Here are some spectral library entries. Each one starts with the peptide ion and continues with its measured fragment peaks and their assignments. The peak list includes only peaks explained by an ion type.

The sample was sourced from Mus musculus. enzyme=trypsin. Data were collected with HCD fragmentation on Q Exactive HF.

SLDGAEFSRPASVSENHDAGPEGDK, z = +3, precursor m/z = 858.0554
110.07 , 65 (immonium H);
129.10 , 82 (y1-18);
130.09 , 57 (y1-17);
147.11 , 137 (y1);
173.13 , 999 (a2);
201.12 , 299 (b2);
262.14 , 44 (y2);
316.15 , 128 (b3);
319.16 , 139 (y3);
426.19 , 41 (b5-18);
463.20 , 88 (y9(2+));
520.22 , 48 (y10(2+));
545.26 , 94 (y5);
602.28 , 134 (y6);
628.25 , 53 (y12(2+));
673.32 , 246 (y7);
753.00 , 179 (y22(3+));
788.34 , 146 (y8);
791.35 , 136 (y23(3+));
805.35 , 51 (y16(2+));
829.04 , 43 (y24(3+));
829.37 , 76 (y24(3+)+i);
852.05 , 101 (precursor-18(3+));
852.39 , 240 (precursor-17(3+));
925.38 , 88 (y9);
926.91 , 77 (y18(2+));
950.43 , 107 (b18(2+));
963.43 , 70 (b9);
1000.45 , 189 (y19(2+));
1039.43 , 51 (y10);
1056.48 , 115 (y20-17(2+));
1064.97 , 182 (y20(2+));
1100.48 , 52 (y21(2+));
1120.48 , 68 (y22-17(2+));
1129.01 , 226 (y22(2+));
1177.49 , 67 (y23-18(2+));
1178.02 , 157 (y23-17(2+));
1186.53 , 539 (y23(2+));
1204.52 , 64 (b24-18(2+));
1213.50 , 88 (b24(2+));
1255.49 , 72 (y12);
1317.63 , 47 (b13)
P(correct): 99%

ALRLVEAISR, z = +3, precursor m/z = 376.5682
102.06 , 430 (immonium E);
112.09 , 130 (immonium R-17);
157.13 , 905 (a2);
158.09 , 126 (y1-17);
175.12 , 449 (y1);
185.13 , 262 (b2);
201.09 , 91 (int(EA));
245.12 , 296 (y2-17);
262.15 , 970 (y2);
341.23 , 404 (b3);
426.32 , 185 (a4);
446.27 , 999 (y4);
454.31 , 434 (b4);
463.28 , 182 (y8-18(2+));
472.29 , 358 (y8(2+));
498.30 , 105 (int(RLVE));
519.83 , 166 (y9-18(2+));
525.39 , 264 (a5);
528.83 , 270 (y9(2+));
553.38 , 492 (b5);
557.30 , 348 (y5-18);
575.32 , 639 (y5);
654.43 , 145 (a6);
682.43 , 590 (b6);
753.46 , 148 (b7)
P(correct): 99%